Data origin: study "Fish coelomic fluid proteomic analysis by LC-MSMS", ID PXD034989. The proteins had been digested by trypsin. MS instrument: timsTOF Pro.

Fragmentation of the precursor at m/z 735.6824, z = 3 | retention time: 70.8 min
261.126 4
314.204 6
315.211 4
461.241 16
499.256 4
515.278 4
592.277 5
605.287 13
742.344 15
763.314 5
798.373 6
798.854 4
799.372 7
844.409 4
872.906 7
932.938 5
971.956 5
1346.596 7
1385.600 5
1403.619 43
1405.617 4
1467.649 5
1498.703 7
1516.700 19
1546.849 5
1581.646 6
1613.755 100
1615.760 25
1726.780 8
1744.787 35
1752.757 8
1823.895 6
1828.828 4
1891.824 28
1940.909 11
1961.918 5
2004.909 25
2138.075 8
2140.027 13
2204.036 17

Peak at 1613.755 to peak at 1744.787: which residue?
Gap of 131.032 observed, consistent with residue mass 131.040 for methionine (M).

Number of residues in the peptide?
It contains 20 residues.

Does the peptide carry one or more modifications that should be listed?
Yes, specifically oxidation on M4.

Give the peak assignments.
{"605.287": "y5", "742.344": "y6", "1346.596": "y12", "1403.619": "y13", "1516.700": "y14", "1613.755": "y15", "1744.787": "y16", "872.906": "y16++", "1891.824": "y17", "2004.909": "y18", "314.204": "b3", "461.241": "b4", "592.277": "b5", "1385.600": "y13-H2O", "1498.703": "y14-H2O", "798.373": "y15-H2O++", "798.854": "y15-NH3++", "1726.780": "y16-H2O", "1940.909": "y18-CH4SO", "261.126": "internal-IM[Oxidation]"}

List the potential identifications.
SIIM[Oxidation]MPIGGFDDGLHSQNEK
How sure: firm

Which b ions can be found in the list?
b3, b4 and b5.